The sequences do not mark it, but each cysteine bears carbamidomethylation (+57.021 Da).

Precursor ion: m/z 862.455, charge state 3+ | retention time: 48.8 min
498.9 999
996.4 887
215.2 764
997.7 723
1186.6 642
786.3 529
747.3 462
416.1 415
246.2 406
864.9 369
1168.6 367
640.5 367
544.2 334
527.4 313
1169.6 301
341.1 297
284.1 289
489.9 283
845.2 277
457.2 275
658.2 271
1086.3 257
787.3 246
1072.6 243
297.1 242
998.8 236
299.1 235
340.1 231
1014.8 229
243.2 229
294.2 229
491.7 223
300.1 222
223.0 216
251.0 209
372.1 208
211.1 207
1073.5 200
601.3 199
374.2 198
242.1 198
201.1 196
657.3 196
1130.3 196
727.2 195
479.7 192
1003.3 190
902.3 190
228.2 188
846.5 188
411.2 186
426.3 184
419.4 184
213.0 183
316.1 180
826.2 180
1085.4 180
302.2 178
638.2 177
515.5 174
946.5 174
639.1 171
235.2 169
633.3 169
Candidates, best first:
1) TISYVEAHGTGTSLGDPIEIQGLVK [fairly confident]
Modified residues: none; Molecular formula: C114H185N29O39; Calculated mass: 2584.3384 Da; Intensity explained: 34%; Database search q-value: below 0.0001; From protein: Polyketide synthase PksL (pksL, Q05470); Protein positions: 737-761; Protein's organism: Bacillus subtilis; Order taken from the database: T1-I2, Y4-G9, T10-L14, G15-D16, P17-I18, G22-L23, V24-K25
Identified fragments:
- 498.9: y9++
- 996.4: y9
- 215.2: b2
- 786.3: y7
- 416.1: y4
- 246.2: y2
- 1168.6: y11
- 544.2: y5
- 1169.6: y11 iso1
- 341.1: y3-H2O
- 787.3: y7 iso1
- 657.3: y6
- 479.7: b9++
- 1085.4: b21++
- 302.2: b3

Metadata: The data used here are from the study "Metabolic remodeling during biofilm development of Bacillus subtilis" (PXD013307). Taxonomy: Bacillus subtilis subsp. subtilis NCIB 3610 = ATCC 6051 = DSM 10. Conditions of this sample: strain: NCIB 3610; material: pellicle biofilm cells; time: 32 h. The digesting enzyme was trypsin. Fragmentation technique: HCD. Fragment masses are of low resolution, good to about 0.5 m/z.